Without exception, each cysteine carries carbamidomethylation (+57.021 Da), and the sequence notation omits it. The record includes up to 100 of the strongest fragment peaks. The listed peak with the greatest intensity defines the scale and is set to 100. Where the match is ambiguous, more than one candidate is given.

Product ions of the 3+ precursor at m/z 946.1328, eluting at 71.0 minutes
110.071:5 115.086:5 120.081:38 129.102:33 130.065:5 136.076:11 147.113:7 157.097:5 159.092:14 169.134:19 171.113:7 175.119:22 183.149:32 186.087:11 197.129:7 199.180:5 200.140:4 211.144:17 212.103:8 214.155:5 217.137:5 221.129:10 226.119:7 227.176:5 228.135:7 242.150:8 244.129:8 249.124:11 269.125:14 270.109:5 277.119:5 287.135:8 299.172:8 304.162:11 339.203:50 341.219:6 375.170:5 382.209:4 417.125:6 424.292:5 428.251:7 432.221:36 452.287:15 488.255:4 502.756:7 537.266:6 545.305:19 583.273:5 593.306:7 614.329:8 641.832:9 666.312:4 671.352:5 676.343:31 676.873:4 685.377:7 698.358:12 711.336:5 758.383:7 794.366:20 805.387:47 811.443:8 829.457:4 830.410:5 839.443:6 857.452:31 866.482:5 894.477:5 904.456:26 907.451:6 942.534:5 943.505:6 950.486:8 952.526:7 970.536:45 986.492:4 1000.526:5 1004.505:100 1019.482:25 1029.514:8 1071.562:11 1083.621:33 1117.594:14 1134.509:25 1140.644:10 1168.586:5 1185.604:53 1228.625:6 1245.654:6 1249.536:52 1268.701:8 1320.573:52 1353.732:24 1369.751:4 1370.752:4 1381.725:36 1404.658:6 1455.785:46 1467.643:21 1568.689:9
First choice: KVAEWGSVLLGQTFADDDVEMIQER - 99%
Mods: none | Molecular formula: C124H194N32O42S | Precursor error: +0.6 ppm | Share of listed intensity explained: 51% | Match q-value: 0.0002 | Measured neutral mass: 2835.377 Da | Residues whose order the peaks leave open: K1-E4
Peak labels:
1320.57  y11
1249.54  y10
805.39  y6
970.54  b9
120.08  immonium F
432.22  y3
1083.62  b10
676.34  y5
857.45  b8
904.46  y7
1134.51  y9
1019.48  y8
175.12  y1
1467.64  y12
545.31  y4
211.14  b2-NH3
159.09  immonium W
186.09  int GQ
304.16  y2
249.12  int TF
1140.64  b11
221.13  int TF-CO
1568.69  y13
244.13  int GSV
287.14  y2-NH3
1268.70  b12
299.17  int LGQ
614.33  b5
242.15  int IQ
226.12  int GSV-H2O
758.38  b7
428.25  b4
171.11  int VA
952.53  b9-H2O
685.38  b13^2
839.44  b8-H2O
417.13  int ADDD
671.35  b6
199.18  int LL-CO
214.16  int IQ-CO
942.53  a9
227.18  int LL
1370.75  b13 13C
1369.75  b13
829.46  a8

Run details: Proteins were digested with trypsin. Instrument: Orbitrap Exploris 480 (fragmentation by HCD).